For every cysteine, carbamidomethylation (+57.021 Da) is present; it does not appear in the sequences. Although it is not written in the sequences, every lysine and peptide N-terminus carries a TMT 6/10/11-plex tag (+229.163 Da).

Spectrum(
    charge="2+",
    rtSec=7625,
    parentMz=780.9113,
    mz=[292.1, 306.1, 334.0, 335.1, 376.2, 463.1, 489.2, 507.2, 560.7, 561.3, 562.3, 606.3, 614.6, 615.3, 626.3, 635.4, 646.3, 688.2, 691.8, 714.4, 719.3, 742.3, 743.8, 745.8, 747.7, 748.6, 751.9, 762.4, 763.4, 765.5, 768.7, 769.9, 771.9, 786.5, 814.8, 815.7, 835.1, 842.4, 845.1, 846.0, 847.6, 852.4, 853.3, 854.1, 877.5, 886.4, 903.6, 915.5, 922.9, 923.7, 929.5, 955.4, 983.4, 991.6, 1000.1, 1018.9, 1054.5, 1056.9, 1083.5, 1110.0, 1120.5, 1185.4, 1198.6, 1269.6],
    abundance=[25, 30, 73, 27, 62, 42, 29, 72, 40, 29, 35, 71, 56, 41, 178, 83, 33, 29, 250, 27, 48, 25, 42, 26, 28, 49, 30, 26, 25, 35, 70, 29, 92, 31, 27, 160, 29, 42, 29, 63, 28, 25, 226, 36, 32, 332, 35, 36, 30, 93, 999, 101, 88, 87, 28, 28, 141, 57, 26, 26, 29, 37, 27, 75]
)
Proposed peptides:
#1 GEETPVIVGSALC [very likely, 90%]
Theoretical neutral mass: 1559.8068 Da
Mass error: +0.8 ppm
Species: Homo sapiens
Observed mass: 1559.808 Da
Order not fixed by the main ion series: G1-T4, P5-V6, G9-S10, L12-C13
Marked peaks: 1054.5 b8; 955.4 b7; 771.9 precursor-H2O++; 1269.6 b11; 507.2 y5; 606.3 y6; 719.3 y7; 842.4 b6; 915.5 y9; 646.3 b4; 489.2 y5-H2O; 1198.6 b10; 292.1 y2

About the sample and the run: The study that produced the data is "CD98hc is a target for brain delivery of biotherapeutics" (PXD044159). Sampled organism(s): Homo sapiens. Proteins were cut into peptides with trypsin. MS instrument: Orbitrap Fusion | fragmentation: CID. Expect fragment mass errors of up to 0.5 m/z.